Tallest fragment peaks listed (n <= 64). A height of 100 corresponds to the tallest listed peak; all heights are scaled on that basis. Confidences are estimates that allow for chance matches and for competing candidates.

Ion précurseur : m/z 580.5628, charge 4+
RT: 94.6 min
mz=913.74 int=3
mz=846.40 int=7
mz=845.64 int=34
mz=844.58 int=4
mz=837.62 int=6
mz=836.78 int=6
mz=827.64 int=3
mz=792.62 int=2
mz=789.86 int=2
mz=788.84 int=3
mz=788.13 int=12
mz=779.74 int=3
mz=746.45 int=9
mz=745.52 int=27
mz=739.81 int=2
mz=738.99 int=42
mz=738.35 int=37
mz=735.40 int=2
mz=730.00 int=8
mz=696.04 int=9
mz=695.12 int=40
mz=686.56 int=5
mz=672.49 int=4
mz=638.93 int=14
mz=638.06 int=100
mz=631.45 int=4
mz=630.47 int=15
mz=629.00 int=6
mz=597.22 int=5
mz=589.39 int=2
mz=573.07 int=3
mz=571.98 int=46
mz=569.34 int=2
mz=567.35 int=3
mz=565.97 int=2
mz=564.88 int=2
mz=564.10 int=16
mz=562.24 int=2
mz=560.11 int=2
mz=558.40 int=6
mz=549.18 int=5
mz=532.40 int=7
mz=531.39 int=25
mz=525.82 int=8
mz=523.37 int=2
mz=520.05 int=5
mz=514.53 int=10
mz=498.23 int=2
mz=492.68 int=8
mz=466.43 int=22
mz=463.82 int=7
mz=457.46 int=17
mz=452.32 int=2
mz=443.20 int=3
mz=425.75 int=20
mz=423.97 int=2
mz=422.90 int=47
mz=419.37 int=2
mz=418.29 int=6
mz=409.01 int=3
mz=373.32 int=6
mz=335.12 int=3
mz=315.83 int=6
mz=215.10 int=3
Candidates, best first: {"[+304.2071]-ILVDVSNPTEQEHLQHR": "firm, 99%"}
PTMs: a TMTpro tag on the N-terminus
Explained intensity: 68%
Backbone bonds with an ion: 8 of 16
Organism: Homo sapiens
Neutral mass: 2318.222 Da
Order taken from the database: T9-R17
Identified fragments: 418.29 = b1, 419.37 = b1 isotope, 422.90 = b5(2+), 425.75 = y10(3+), 466.43 = b6(2+), 492.68 = y12(3+), 525.82 = y13(3+), 531.39 = b2, 532.40 = b2 isotope, 564.10 = y14(3+), 571.98 = b8(2+), 630.47 = b3, 631.45 = b3 isotope, 638.06 = y10(2+), 695.12 = y11(2+), 738.35 = y12(2+), 745.52 = b4, 746.45 = b4 isotope, 788.13 = y13(2+), 844.58 = b5, 845.64 = y14(2+)

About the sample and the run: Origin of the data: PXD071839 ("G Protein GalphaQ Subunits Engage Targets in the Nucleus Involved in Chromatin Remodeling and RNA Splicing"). Taxonomy: Homo sapiens. Sample conditions: strain: HEK293A; material: cells; extract: streptavidin pulldown of biotinylated proteins; multiplexed conditions: Galphaq(Q209L)-TurboID, Galphaq(wild type)-TurboID, TurboID-CaaX control. Digestion protease: trypsin. Fragment spectra were generated by CID and measured on Orbitrap Fusion. Fragments were measured at unit resolution, so match them within 0.5 m/z.